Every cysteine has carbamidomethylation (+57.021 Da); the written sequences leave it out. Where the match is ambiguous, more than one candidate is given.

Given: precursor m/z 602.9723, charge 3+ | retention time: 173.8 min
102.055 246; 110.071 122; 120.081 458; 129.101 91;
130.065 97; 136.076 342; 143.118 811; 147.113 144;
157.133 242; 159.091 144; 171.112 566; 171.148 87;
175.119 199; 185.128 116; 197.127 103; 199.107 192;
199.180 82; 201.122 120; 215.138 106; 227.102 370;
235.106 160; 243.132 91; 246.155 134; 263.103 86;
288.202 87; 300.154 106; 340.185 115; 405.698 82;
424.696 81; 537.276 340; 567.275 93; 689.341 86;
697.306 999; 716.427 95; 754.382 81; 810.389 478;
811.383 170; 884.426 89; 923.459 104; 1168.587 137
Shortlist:
1. GLEPELSGTLICTNFR - confident, 99%
Modifications: only the fixed ones | Chemical formula: C78H127N21O26S | Mass error: -1.7 ppm | Bonds covered: 7 of 15 | Protein match: Myotubularin-related protein 11 (MTMR11, A4FU01) | Precursor neutral mass: 1805.895 Da
Peak identities: 175.12 (y1), 537.28 (y4), 697.31 (y5), 810.39 (y6), 405.70 (y6^2+), 754.38 (y13^2+), 171.11 (b2), 300.15 (b3), 884.43 (b9), 143.12 (a2), 197.13 (internal-TL-18), 199.11 (internal-EP-28), 201.12 (internal-LS), 215.14 (internal-TL), 227.10 (internal-EP), 243.13 (internal-LE), 340.19 (internal-LEP), 102.06 (imm(E)), 120.08 (imm(F))

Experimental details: Species: Homo sapiens. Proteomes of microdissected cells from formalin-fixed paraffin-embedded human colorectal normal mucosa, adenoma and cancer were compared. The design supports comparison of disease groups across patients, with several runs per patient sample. Digest: trypsin. Fragmentation technique: HCD.